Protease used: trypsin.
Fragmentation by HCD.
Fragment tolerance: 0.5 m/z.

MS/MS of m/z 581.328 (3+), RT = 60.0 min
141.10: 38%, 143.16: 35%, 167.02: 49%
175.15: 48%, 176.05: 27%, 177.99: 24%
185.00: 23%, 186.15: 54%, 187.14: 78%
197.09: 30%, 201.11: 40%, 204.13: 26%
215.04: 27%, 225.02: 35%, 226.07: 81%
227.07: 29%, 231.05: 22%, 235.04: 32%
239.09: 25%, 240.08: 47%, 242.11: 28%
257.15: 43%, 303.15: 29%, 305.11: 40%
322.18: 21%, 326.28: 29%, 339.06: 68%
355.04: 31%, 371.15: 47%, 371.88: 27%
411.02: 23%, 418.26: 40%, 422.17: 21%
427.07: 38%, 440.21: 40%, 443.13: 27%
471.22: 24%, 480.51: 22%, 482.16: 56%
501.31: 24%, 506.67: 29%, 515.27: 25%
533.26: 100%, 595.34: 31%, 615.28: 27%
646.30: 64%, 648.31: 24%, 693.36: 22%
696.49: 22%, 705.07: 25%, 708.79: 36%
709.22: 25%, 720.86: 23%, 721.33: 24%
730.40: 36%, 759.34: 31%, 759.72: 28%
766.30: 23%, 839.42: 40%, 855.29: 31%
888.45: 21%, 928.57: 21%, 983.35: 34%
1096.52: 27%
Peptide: [+57.0215]-KAPQLTSAELIDLTGK (leaning, 70%); else K[+57.0215]APQLTSAELIDLTGK (doubtful, 15%)
Localization is not certain.
Measured neutral mass: 1740.962 Da
Peak labels for the leading candidate: y2 204.13, y3 305.11, y4 418.26, y5 533.26, y6 646.30, y7 759.34, y8 888.45, y9++ 480.51, b2 257.15, b4 482.16, b4++ 242.11, b5 595.34, b6 696.49, b10 1096.52, y9-H2O++ 471.22, b2-H2O 239.09, b2-NH3 240.08, b7-NH3 766.30, b1 or y2-H2O 186.15